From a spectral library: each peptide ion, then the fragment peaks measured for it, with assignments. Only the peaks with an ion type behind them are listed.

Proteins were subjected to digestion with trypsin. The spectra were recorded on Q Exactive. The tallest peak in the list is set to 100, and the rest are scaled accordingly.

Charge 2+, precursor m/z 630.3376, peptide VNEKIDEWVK
129.103   100.0 <y1-H2O>
147.113   57.4 <y1>
159.092   51.7 <imm(W)>
130.087   46.5 <y1-NH3>
214.119   35.0 <b2>
789.416   33.2 <y6>
676.332   26.2 <y5>
240.135   24.6 <int(EK-H2O)>
246.182   23.9 <y2>
431.157   16.6 <int(DEW)>
432.261   15.8 <y3>
358.163   15.2 <int(IDE)>
917.521   14.9 <y7>
561.302   14.0 <y4>
197.093   12.4 <b2-NH3>
244.093   11.7 <int(NE)>
186.124   9.9 <a2>
216.099   9.7 <int(NE-CO)>
102.056   9.6 <imm(E)>
343.163   9.0 <b3>
1046.552   7.7 <y8>
459.261   7.1 <y7 2+>
316.131   6.6 <int(EW)>
1028.538   6.2 <y8-H2O>
828.410   6.2 <b7>
584.341   6.1 <b5>
229.119   6.1 <int(ID)>
530.225   5.8 <int(DEWV)>
226.082   5.7 <int(NE-H2O)>
543.292   4.8 <y4-H2O>
258.144   3.7 <int(EK)>
326.135   3.4 <b3-NH3>
201.124   3.3 <int(ID-CO)>
ID confidence: 0.99

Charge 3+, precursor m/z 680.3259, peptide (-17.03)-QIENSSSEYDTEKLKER
197.129   100.0 <a2>
1181.622   97.2 <y9>
903.528   68.7 <y7>
1018.558   65.1 <y8>
102.056   63.8 <imm(E)>
1397.689   52.9 <y11>
1484.723   41.5 <y12>
175.120   38.6 <y1>
673.439   37.1 <y5>
545.342   32.9 <y4>
136.076   28.6 <imm(Y)>
226.083   28.2 <int(EN-H2O)>
432.258   26.9 <y3>
1571.752   26.0 <y13>
1310.653   24.9 <y10>
225.124   22.8 <b2>
1292.653   18.3 <y10-H2O>
244.093   16.4 <int(EN)>
802.483   15.6 <y6>
304.163   15.0 <y2>
217.083   14.6 <int(SE)>
199.072   14.2 <int(SE-H2O)>
157.061   13.9 <int(SS-H2O)>
202.083   12.8 <int(NS)>
1668.770   11.8 <y14-NH3>
189.087   8.6 <int(SE-CO)>
147.077   6.9 <int(SS-CO)>
555.246   6.7 <b5>
354.169   6.3 <b3>
175.072   5.9 <int(SS)>
1379.675   5.4 <y11-H2O>
279.099   5.1 <int(YD)>
174.088   4.3 <int(NS-CO)>
1001.534   4.1 <y8-NH3>
380.147   3.9 <int(SEY)>
158.093   3.4 <y1-NH3>
ID confidence: 0.99

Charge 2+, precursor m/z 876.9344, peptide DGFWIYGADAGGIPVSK
430.266   100.0 <y4>
159.092   79.3 <imm(W)>
120.081   72.8 <imm(F)>
320.125   33.5 <b3>
234.145   31.2 <y2>
506.204   29.1 <b4>
228.135   28.8 <int(GGI)>
272.176   14.2 <int(WI-CO)>
136.076   13.2 <imm(Y)>
129.103   11.4 <y1-H2O>
187.071   10.2 <int(AD)>
197.129   9.6 <int(PV)>
169.133   8.4 <int(PV-CO)>
1134.585   7.1 <y12>
216.134   6.5 <y2-H2O>
971.511   5.9 <y11>
284.161   5.4 <int(PVS)>
186.088   5.4 <int(AGG)>
292.130   4.9 <a3>
619.288   4.8 <b5>
728.435   4.5 <y8>
130.086   3.9 <y1-NH3>
147.113   3.7 <y1>
412.259   3.3 <y4-H2O>
300.172   3.0 <int(WI)>
301.113   2.8 <int(DAGG)>
407.155   2.7 <int(YGAD)>
173.055   2.7 <b2>
ID confidence: 0.99